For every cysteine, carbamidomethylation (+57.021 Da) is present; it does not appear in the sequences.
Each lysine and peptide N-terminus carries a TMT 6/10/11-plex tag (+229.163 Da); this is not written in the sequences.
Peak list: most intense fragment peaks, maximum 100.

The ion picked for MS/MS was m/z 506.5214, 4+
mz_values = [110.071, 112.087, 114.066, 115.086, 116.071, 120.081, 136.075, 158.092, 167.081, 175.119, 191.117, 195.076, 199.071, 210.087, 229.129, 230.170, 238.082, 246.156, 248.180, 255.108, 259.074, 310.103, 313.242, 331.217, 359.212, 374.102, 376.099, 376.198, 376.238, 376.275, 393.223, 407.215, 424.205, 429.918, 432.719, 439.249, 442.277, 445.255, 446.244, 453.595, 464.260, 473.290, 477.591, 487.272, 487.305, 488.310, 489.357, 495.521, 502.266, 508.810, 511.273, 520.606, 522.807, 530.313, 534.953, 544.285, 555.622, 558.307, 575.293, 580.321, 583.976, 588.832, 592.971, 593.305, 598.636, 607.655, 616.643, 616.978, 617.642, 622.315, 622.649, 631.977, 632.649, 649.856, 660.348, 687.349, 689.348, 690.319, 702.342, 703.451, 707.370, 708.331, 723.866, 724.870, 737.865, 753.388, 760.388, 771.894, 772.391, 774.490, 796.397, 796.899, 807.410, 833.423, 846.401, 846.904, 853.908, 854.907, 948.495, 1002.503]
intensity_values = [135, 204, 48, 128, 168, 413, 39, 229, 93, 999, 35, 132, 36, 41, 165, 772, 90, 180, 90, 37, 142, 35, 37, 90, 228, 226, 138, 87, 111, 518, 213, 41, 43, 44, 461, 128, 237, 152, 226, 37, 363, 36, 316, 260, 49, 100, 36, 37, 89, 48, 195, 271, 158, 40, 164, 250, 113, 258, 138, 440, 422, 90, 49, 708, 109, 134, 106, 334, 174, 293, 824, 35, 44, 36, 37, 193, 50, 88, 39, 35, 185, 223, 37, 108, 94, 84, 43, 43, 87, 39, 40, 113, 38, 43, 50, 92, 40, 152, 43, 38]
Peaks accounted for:
| m/z | ion |
|---|---|
| 175.119 | y1 |
| 246.156 | y2 |
| 393.223 | y3 |
| 464.260 | y4 |
| 593.305 | y5 |
| 708.331 | y6 |
| 432.719 | y7++ |
| 446.244 | y9+++ |
| 555.622 | y12+++ |
| 359.212 | b1 |
| 487.272 | b2 |
| 558.307 | b3 |
| 687.349 | b4 |
| 522.807 | b5++ |
| 580.321 | b6++ |
| 439.249 | b7+++ |
| 477.591 | b8+++ |
| 520.606 | b9+++ |
| 544.285 | b10+++ |
| 158.092 | y1-NH3 |
| 229.129 | y2-NH3 |
| 376.198 | y3-NH3 |
| 575.293 | y5-H2O |
| 690.319 | y6-H2O |
| 424.205 | y7-NH3++ |
| 660.348 | y9-NH3++ |
| 724.870 | y10-NH3++ |
| 760.388 | y11-NH3++ |
| 649.856 | b7-NH3++ |
| 707.370 | b8-NH3++ |
| 771.894 | b9-NH3++ |
| 807.410 | b10-NH3++ |
| 331.217 | a1 |
| 530.313 | a3 |
| 502.266 | precursor-NH3++++ |
| 473.290 | internal KD |
| 487.305 | internal EK |
| 112.087 | immonium R-NH3 |
| 120.081 | immonium F |
| 230.170 | cleaved tag |
Possible sequences:
- EQAEKDRDEAFAR: 0.99
Cleavages seen: 12 of 12
Precursor neutral mass: 2022.056 Da

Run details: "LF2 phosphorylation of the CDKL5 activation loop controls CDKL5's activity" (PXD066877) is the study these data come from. Species sampled: Chlamydomonas reinhardtii. Experimental condition: method: TMT 6-plex, Q Exactive Plus. The peptides result from digestion with trypsin. The data were collected using HCD fragmentation.